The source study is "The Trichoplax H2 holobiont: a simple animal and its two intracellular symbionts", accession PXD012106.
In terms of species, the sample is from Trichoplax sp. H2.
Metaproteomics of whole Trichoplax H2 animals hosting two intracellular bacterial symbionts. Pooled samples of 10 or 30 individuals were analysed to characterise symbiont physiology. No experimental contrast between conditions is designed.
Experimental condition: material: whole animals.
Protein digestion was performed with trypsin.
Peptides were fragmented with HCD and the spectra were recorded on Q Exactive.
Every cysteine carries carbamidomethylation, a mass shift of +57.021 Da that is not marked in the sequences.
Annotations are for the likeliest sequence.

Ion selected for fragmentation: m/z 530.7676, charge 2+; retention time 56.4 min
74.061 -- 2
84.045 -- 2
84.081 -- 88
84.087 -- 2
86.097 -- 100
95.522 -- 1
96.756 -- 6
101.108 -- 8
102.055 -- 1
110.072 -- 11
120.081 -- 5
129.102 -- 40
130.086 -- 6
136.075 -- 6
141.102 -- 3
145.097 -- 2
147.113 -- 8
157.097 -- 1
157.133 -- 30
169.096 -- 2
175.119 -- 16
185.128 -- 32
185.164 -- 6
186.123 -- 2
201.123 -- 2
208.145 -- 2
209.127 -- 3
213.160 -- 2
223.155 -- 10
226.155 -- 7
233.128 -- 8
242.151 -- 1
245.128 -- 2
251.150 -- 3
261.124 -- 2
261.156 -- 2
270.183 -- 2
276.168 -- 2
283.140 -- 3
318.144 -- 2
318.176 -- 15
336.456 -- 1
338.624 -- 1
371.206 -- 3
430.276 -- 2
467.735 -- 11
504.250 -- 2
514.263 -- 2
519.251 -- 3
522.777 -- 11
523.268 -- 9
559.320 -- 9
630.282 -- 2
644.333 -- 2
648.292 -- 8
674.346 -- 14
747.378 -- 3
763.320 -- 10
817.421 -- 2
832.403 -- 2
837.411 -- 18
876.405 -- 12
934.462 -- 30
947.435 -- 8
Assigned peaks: 147.113 -> y1 +K | 519.251 -> y5 | 648.292 -> y6 +E | 763.320 -> y7 +D | 876.405 -> y8 +L | 947.435 -> y9 +A | 185.128 -> b2 +IA | 129.102 -> y1-H2O | 130.086 -> y1-NH3 | 630.282 -> y6-H2O | 157.133 -> a2 | 84.045 -> E-H2O immonium | 84.081 -> K-NH3 immonium | 86.097 -> L/I immonium | 101.108 -> K immonium | 102.055 -> E immonium
Peptide candidates:
#1 IALDENGNSK	0.99
Modifications: none; Molecular formula: C43H73N13O18; Precursor error: +0.9 ppm; Backbone bonds with an ion: 6 of 9; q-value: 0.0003; Source protein: Polyadenylate-binding protein (TRIADDRAFT_27786, B3S125); Residues the ladder does not order: N6-S9